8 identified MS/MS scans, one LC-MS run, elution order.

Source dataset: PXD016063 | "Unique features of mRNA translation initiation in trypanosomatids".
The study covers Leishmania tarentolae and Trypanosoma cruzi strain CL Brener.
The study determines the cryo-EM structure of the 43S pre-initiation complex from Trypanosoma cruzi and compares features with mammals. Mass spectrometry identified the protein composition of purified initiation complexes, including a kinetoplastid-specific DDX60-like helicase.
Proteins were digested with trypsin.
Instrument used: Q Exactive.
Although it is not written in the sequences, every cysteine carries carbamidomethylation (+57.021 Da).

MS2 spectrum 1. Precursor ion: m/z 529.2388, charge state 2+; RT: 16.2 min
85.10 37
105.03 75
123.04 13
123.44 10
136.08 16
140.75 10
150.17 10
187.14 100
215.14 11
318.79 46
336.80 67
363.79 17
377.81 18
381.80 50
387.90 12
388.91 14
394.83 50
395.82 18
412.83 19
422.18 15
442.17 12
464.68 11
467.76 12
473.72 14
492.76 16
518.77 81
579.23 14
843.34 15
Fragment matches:
- y4, 442.17
- y5, 579.23
- y7, 843.34
- y7++, 422.18
- b2, 215.14
- a2, 187.14
- imm Y, 136.08
Best match: TLYTHGHND (good, 90%)
Molecular formula: C45H64N14O16 | Monoisotopic mass: 1056.4625 Da | Precursor error: +0.5 ppm

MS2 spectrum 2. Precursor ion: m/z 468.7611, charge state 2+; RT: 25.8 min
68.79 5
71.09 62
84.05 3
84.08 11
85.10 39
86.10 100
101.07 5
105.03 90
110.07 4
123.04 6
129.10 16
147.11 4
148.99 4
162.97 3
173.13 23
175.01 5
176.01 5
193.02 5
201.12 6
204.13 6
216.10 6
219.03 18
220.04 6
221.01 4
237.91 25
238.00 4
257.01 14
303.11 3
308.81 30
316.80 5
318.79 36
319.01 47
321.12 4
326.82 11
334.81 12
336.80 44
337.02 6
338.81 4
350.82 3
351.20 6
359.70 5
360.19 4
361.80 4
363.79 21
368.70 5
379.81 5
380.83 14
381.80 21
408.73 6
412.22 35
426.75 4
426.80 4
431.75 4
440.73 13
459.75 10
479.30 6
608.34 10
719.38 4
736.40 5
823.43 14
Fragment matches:
- y1, 147.11
- y2, 204.13
- y3, 351.20
- y4, 479.30
- y5, 608.34
- y6, 736.40
- y6++, 368.70
- y7, 823.43
- y7++, 412.22
- b2, 201.12
- y1-H2O, 129.10
- y6-NH3, 719.38
- y6-H2O++, 359.70
- y6-NH3++, 360.19
- a2, 173.13
- precursor-H2O++, 459.75
- imm E-H2O, 84.05
- imm K-NH3, 84.08
- imm L/I, 86.10
- imm Q, 101.07
Best match: LSQEKFGK (firm, 99%)
Molecular formula: C42H69N11O13 | Monoisotopic mass: 935.5076 Da | Precursor error: +0.0 ppm

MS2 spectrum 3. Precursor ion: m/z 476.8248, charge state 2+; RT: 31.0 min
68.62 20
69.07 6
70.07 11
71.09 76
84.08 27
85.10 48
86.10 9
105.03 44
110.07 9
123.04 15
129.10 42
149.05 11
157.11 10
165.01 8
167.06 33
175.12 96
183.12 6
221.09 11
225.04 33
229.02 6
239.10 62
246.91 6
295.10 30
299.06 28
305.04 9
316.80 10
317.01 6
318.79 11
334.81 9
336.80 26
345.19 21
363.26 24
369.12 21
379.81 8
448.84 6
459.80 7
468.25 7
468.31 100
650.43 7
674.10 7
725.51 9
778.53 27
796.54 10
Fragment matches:
- y1, 175.12
- y6, 725.51
- y6++, 363.26
- y7, 796.54
- b7, 778.53
- y1-H2O, 157.11
- precursor-NH3++, 468.31
- imm P, 70.07
- imm K-NH3, 84.08
- imm L/I, 86.10
Best match: RAPVLLKR (good, 95%)
Molecular formula: C43H81N15O9 | Monoisotopic mass: 951.6342 Da | Precursor error: +0.9 ppm

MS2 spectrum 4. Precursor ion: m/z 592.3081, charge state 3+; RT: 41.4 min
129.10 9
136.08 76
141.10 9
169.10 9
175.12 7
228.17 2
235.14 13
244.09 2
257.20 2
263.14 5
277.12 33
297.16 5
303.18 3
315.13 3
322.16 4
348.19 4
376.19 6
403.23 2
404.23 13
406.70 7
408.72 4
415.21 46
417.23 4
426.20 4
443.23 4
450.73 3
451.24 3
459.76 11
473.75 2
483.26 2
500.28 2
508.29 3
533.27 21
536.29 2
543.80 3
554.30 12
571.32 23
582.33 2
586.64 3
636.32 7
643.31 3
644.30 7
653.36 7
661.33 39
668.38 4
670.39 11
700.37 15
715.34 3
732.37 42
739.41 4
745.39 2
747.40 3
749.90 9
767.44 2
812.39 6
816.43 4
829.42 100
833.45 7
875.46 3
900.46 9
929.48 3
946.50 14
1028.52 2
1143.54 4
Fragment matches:
- y1, 175.12
- y2, 303.18
- y3, 404.23
- y4, 533.27
- y5, 661.33
- y6, 732.37
- y7, 829.42
- y7++, 415.21
- y8, 900.46
- y8++, 450.73
- y9, 1028.52
- y10, 1143.54
- y11++, 636.32
- y12++, 700.37
- y13++, 749.90
- b2, 277.12
- b3, 376.19
- b6, 747.40
- b7, 875.46
- b8, 946.50
- b8++, 473.75
- y5-H2O, 643.31
- y5-NH3, 644.30
- y5-H2O++, 322.16
- y6-NH3, 715.34
- y7-NH3, 812.39
- y7-NH3++, 406.70
- b8-NH3, 929.48
- a3, 348.19
- precursor-NH3+++, 586.64
- int. AP-CO, 141.10
- int. AP, 169.10
- int. VK, 228.17
- int. YV-CO, 235.14
- int. DQ, 244.09
- int. KK, 257.20
- int. YV, 263.14
- int. QAP, 297.16
- int. DQA, 315.13
- int. PAQE, 426.20
- int. KDQA, 443.23
- int. KKDQ, 500.28
- imm Y, 136.08
Best match: [Acetyl]-AYVKKDQAPAQETQR (firm, 99%)
Molecular formula: C76H123N23O26 | Monoisotopic mass: 1773.9010 Da | Precursor error: +0.8 ppm

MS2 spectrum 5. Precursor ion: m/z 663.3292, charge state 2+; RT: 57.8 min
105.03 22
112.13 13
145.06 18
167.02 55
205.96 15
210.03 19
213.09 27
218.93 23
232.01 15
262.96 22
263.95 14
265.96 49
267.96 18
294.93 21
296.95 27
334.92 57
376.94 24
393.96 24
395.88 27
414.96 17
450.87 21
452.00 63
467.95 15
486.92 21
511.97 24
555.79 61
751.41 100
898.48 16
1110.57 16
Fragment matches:
- y6, 751.41
- y7, 898.48
- y9, 1110.57
- y9++, 555.79
- b2, 145.06
Best match: SGAPDFPSTYRK (good, 90%)
Molecular formula: C59H88N16O19 | Monoisotopic mass: 1324.6412 Da | Precursor error: +2.0 ppm

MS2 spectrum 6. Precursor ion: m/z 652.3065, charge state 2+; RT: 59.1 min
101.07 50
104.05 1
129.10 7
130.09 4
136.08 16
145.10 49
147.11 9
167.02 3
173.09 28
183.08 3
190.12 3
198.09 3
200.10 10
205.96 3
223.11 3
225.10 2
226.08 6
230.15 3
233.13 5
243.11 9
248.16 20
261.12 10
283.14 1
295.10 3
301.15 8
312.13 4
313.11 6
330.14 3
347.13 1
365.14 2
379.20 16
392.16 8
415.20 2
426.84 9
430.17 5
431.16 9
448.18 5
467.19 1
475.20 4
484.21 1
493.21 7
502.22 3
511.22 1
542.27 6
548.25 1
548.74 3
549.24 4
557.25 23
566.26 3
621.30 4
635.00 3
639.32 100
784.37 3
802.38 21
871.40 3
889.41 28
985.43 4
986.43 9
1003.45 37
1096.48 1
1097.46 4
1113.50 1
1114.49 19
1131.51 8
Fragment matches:
- y1, 147.11
- y2, 248.16
- y3, 379.20
- y4, 542.27
- y5, 639.32
- y6, 802.38
- y7, 889.41
- y8, 1003.45
- y9, 1131.51
- y9++, 566.26
- b2, 173.09
- b3, 301.15
- b4, 415.20
- b5, 502.22
- y1-H2O, 129.10
- y1-NH3, 130.09
- y2-H2O, 230.15
- y5-H2O, 621.30
- y6-H2O, 784.37
- y7-H2O, 871.40
- y8-NH3, 986.43
- y9-H2O, 1113.50
- y9-NH3, 1114.49
- y9-H2O++, 557.25
- b3-H2O, 283.14
- b5-H2O, 484.21
- a2, 145.10
- int. AQ, 200.10
- int. YP-CO, 233.13
- int. QN, 243.11
- int. YP, 261.12
- int. QNS-H2O, 312.13
- int. QNS, 330.14
- int. NSY-H2O, 347.13
- int. NSY, 365.14
- int. PYM, 392.16
- int. PYMT, 493.21
- int. SYPY, 511.22
- imm Q, 101.07
- imm M, 104.05
- imm Y, 136.08
Best match: TAQNSYPYMTK (firm, 99%)
Molecular formula: C57H86N14O19S | Monoisotopic mass: 1302.5914 Da | Precursor error: +5.4 ppm

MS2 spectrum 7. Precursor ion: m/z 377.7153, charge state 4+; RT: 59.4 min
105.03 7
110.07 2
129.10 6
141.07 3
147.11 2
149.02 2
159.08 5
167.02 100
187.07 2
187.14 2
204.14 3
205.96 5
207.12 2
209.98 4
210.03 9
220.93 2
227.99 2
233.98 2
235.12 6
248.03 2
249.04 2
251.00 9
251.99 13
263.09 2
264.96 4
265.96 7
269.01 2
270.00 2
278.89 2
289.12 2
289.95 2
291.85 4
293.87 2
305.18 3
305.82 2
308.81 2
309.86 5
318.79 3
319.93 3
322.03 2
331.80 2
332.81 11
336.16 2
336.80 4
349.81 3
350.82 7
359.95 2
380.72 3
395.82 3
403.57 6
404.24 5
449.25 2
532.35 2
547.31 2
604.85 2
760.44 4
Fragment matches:
- y1, 147.11
- y2, 204.14
- y3, 305.18
- y4, 404.24
- y5, 532.35
- y7, 760.44
- y7++, 380.72
- y8+++, 291.85
- y11++, 604.85
- y11+++, 403.57
- y1-H2O, 129.10
- y10-H2O++, 547.31
- imm H, 110.07
Best match: IGEPHTIPMKVTGK (good, 90%)
Molecular formula: C67H114N18O19S | Monoisotopic mass: 1506.8228 Da | Precursor error: +6.1 ppm

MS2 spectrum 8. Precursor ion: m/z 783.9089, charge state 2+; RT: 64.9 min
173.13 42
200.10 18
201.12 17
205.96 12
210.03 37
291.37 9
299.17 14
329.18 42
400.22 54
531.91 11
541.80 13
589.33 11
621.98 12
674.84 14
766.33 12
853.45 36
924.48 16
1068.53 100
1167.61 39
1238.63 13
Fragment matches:
- y6, 589.33
- y8, 853.45
- y9, 924.48
- y11, 1068.53
- y12, 1167.61
- y13, 1238.63
- b2, 201.12
- b3, 329.18
- b4, 400.22
- a2, 173.13
- int. QA, 200.10
- int. VQA, 299.17
Best match: TVQAVGSATYSAQVGK (good, 90%)
Molecular formula: C67H111N19O24 | Monoisotopic mass: 1565.8049 Da | Precursor error: -1.1 ppm